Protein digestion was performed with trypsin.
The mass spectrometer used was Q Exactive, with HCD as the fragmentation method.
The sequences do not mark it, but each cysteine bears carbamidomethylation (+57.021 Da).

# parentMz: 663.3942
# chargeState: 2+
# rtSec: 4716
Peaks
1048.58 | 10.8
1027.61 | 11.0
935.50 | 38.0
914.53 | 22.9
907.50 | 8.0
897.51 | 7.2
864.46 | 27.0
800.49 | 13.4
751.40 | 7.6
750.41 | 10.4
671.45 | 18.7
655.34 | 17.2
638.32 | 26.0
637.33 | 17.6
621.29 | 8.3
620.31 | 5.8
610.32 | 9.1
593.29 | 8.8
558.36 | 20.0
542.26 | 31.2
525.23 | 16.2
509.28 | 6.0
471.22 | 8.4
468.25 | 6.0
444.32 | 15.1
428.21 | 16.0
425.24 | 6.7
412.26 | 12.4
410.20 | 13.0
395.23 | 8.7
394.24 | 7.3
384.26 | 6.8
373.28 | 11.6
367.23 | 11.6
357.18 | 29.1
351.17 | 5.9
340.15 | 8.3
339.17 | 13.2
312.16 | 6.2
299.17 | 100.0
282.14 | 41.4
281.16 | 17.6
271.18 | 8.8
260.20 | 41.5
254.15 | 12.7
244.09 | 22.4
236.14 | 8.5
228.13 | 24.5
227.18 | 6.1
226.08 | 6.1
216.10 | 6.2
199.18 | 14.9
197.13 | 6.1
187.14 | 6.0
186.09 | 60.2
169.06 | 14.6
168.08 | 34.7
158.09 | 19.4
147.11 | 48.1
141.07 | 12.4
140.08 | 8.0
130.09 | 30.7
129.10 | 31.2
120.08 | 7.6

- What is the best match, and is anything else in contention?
  QGLLNELNAIIK
Confidence: 99%

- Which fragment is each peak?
  y1 147.11
y2 260.20
y3 373.28
y4 444.32
y5 558.36
y6 671.45
y7 800.49
y8 914.53
y9 1027.61
b2 186.09
b3 299.17
b4 412.26
b6 655.34
y1-18 129.10
y1-17 130.09
y8-17 897.51
b2-18 168.08
b2-17 169.06
b3-18 281.16
b3-17 282.14
b4-18 394.24
b4-17 395.23
b5-17 509.28
b6-18 637.33
b6-17 638.32
b7-18 750.41
b7-17 751.40
b8-18 864.46
b9-18 935.50
b10-18 1048.58
a2 158.09
a3 271.18
a4 384.26
int LL-28 199.18
int NE-28 216.10
int NE-18 226.08
int LL 227.18
int LN 228.13
int NE 244.09
int LNE-18 339.17
int LNE 357.18
int ELNA 428.21
int NELN 471.22

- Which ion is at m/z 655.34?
  The identity of the m/z 655.34 peak is b6: the first 6 residues (QGLLNE), charge 1+.

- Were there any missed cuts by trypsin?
  No site was missed.

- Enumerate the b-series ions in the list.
  b2, b3, b4 and b6.